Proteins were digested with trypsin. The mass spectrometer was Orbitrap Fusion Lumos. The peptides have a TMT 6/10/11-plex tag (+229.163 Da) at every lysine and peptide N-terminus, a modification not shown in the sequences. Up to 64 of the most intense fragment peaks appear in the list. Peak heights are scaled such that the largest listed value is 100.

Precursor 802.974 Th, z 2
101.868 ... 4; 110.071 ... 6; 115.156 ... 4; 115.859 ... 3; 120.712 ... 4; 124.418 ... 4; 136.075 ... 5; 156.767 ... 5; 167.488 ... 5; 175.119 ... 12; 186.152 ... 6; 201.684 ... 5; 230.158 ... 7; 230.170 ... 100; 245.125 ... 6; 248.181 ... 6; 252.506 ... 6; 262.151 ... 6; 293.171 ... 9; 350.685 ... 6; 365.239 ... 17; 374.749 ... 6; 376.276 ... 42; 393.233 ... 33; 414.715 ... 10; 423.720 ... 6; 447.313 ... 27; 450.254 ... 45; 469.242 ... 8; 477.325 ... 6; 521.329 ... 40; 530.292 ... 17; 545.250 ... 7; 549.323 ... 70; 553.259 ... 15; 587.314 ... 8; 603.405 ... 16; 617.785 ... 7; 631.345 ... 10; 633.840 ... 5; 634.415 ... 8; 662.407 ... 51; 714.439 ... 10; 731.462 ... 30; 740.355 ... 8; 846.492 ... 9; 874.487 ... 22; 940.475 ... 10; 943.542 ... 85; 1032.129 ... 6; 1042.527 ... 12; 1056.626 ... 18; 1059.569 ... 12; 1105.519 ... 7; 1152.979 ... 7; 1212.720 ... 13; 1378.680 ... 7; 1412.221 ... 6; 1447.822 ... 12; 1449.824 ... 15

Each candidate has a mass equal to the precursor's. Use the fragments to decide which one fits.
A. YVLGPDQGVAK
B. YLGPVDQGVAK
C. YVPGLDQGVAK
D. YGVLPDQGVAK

It is D, YGVLPDQGVAK.

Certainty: 99%
Annotated peaks: 230.170 = intact tag, 943.542 = y7, 549.323 = b3, 662.407 = b4, 450.254 = b2, 376.276 = y1, 521.329 = a3, 393.233 = b1, 731.462 = y5, 447.313 = y2, 874.487 = b6, 1056.626 = y8, 365.239 = a1, 603.405 = y4, 1212.720 = y10, 1059.569 = b8, 714.439 = y5-NH3, 846.492 = y6, 634.415 = a4, 136.075 = immonium Y